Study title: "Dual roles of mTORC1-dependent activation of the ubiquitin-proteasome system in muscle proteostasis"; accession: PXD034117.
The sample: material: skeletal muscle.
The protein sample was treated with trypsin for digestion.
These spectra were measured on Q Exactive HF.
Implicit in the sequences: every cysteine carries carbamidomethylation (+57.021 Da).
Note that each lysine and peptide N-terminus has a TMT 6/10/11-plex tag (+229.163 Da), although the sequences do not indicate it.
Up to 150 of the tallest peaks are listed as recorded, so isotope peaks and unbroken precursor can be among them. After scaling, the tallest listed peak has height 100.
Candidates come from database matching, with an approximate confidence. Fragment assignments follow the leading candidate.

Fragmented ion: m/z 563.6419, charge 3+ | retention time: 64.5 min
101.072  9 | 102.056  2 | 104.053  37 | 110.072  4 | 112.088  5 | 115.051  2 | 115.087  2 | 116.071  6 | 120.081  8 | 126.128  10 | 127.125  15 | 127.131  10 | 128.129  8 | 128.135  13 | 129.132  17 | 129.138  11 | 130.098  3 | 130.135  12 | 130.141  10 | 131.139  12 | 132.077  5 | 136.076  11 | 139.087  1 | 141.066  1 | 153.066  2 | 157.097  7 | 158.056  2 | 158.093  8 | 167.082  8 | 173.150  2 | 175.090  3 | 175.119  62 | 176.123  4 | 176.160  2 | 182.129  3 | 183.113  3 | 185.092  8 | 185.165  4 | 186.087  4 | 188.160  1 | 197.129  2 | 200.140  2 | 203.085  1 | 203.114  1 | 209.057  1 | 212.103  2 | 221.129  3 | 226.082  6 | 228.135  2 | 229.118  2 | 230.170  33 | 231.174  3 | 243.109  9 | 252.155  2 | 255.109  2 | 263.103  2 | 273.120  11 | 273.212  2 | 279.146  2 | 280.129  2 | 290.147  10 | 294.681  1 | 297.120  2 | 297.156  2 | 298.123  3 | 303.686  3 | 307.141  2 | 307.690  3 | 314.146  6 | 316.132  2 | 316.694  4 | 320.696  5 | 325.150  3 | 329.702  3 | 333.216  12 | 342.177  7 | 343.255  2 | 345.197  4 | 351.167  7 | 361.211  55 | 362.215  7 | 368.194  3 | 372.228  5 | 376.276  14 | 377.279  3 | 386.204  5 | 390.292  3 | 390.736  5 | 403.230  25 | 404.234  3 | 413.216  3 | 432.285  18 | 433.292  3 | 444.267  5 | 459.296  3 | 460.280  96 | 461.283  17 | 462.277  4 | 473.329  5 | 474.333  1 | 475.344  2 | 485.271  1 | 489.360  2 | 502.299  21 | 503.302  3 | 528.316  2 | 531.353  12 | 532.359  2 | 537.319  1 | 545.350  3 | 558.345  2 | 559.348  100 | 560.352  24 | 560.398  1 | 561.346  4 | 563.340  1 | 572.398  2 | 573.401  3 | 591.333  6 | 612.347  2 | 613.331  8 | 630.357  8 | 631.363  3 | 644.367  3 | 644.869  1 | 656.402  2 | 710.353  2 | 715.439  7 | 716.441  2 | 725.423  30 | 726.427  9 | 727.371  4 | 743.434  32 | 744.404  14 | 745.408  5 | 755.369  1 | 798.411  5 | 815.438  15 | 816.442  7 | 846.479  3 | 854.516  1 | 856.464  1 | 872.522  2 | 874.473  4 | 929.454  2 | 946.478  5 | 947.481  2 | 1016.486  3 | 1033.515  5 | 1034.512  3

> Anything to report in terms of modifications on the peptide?
Modifications to report: none.

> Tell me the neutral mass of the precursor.
1687.904 Da [(m/z − 1.00728) × 3].

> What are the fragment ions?
175.119 y1, 290.147 y2, 403.230 y3, 502.299 y4, 630.357 y5, 744.404 y6, 815.438 y7, 946.478 y8, 1033.515 y9, 361.211 b1, 460.280 b2, 559.348 b3, 656.402 b4, 743.434 b5, 874.473 b6, 158.093 y1-NH3, 273.120 y2-NH3, 386.204 y3-NH3, 485.271 y4-NH3, 612.347 y5-H2O, 613.331 y5-NH3, 727.371 y6-NH3, 798.411 y7-NH3, 929.454 y8-NH3, 1016.486 y9-NH3, 725.423 b5-H2O, 856.464 b6-H2O, 333.216 a1, 432.285 a2, 531.353 a3, 715.439 a5, 846.479 a6, 157.097 internal PS-CO, 167.082 internal PS-H2O, 175.090 internal MA-CO, 185.092 internal PS, 186.087 internal AN, 197.129 internal VP, 200.140 internal QV-CO, 203.085 internal MA, 228.135 internal QV, 229.118 internal ID, 243.109 internal NQ, 298.123 internal PSM-H2O, 314.146 internal ANQ, 316.132 internal PSM, 342.177 internal NQV, 413.216 internal ANQV, 101.072 imm. Q, 104.053 imm. M, 112.088 imm. R-NH3, 230.170 whole tag, 126.128 reporter ion, 127.125 reporter ion, 127.131 reporter ion, 128.129 reporter ion, 128.135 reporter ion, 129.132 reporter ion, 129.138 reporter ion, 130.135 reporter ion, 130.141 reporter ion, 131.139 reporter ion, 176.123 y1+i, 231.174 whole tag+i, 362.215 b1+i, 404.234 y3+i, 433.292 a2+i, 461.283 b2+i, 503.302 y4+i, 532.359 a3+i, 560.352 b3+i, 631.363 y5+i, 716.441 a5+i, 726.427 b5-H2O+i, 745.408 y6+i, 816.442 y7+i, 947.481 y8+i, 1034.512 y9+i

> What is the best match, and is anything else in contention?
MVVPSMANQVIDR (near certain, 99%)

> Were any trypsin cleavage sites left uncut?
No missed sites.

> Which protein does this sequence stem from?
Acyl-Coenzyme A dehydrogenase family, member 12 (Acad12, D3Z7X0), residues 489 to 501.

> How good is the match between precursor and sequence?
m/z (calc) = 563.6390; error = +5.1 ppm.